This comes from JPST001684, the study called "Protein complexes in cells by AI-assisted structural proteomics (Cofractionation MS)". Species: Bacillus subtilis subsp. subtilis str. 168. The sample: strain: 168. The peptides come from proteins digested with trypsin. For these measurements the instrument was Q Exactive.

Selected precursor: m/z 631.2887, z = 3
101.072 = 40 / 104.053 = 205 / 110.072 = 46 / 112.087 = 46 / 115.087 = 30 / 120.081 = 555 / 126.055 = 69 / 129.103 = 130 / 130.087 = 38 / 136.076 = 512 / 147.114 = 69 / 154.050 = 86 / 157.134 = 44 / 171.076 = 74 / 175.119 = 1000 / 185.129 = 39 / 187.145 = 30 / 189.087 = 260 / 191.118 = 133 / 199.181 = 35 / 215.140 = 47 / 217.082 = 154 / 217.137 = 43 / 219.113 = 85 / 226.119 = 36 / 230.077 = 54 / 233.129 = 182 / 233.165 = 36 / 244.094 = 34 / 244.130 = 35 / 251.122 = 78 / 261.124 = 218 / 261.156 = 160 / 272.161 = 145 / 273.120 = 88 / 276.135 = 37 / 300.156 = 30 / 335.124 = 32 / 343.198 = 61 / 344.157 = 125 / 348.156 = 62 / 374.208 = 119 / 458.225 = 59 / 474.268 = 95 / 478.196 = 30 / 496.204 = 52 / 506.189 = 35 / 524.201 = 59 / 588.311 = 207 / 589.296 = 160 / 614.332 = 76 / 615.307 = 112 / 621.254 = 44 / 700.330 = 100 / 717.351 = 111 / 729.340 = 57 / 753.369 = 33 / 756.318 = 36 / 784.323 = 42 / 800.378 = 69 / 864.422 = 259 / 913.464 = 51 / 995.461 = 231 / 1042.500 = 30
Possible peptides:
- SESGYPYIMFQDNVNK	very strong, 99%
Molecular formula: C84H122N20O28S | Theoretical neutral mass: 1890.8458 Da | Intensity explained: 56% | Backbone bonds with an ion: 11 of 15 | Organism: Bacillus subtilis | Precursor neutral mass: 1890.844 Da
Marked peaks:
101.072 = 40 immonium Q / 104.053 = 205 immonium M / 110.072 = 46 unknown / 112.087 = 46 unknown / 115.087 = 30 unknown / 120.081 = 555 immonium F / 126.055 = 69 unknown / 129.103 = 130 y1-18 / 130.087 = 38 y1-17 / 136.076 = 512 immonium Y / 147.114 = 69 y1 / 154.050 = 86 unknown / 157.134 = 44 unknown / 171.076 = 74 unknown / 175.119 = 1000 unknown / 185.129 = 39 unknown / 187.145 = 30 unknown / 189.087 = 260 a2 / 191.118 = 133 unknown / 199.181 = 35 unknown / 215.140 = 47 unknown / 217.082 = 154 b2 / 217.137 = 43 unknown / 219.113 = 85 unknown / 226.119 = 36 unknown / 230.077 = 54 internal-DN / 233.129 = 182 internal-YP-28 / 233.165 = 36 unknown / 244.094 = 34 internal-QD / 244.130 = 35 y2-17 / 251.122 = 78 unknown / 261.124 = 218 internal-YP / 261.156 = 160 y2 / 272.161 = 145 unknown / 273.120 = 88 unknown / 276.135 = 37 internal-FQ / 300.156 = 30 unknown / 335.124 = 32 unknown / 343.198 = 61 y3-17 / 344.157 = 125 unknown / 348.156 = 62 unknown / 374.208 = 119 internal-PYI / 458.225 = 59 unknown / 474.268 = 95 y4 / 478.196 = 30 unknown / 496.204 = 52 a5 / 506.189 = 35 b5-18 / 524.201 = 59 b5 / 588.311 = 207 unknown / 589.296 = 160 y5 / 614.332 = 76 unknown / 615.307 = 112 unknown / 621.254 = 44 b6 / 700.330 = 100 y6-17 / 717.351 = 111 y6 / 729.340 = 57 unknown / 753.369 = 33 unknown / 756.318 = 36 a7 / 784.323 = 42 b7 / 800.378 = 69 unknown / 864.422 = 259 y7 / 913.464 = 51 unknown / 995.461 = 231 y8 / 1042.500 = 30 unknown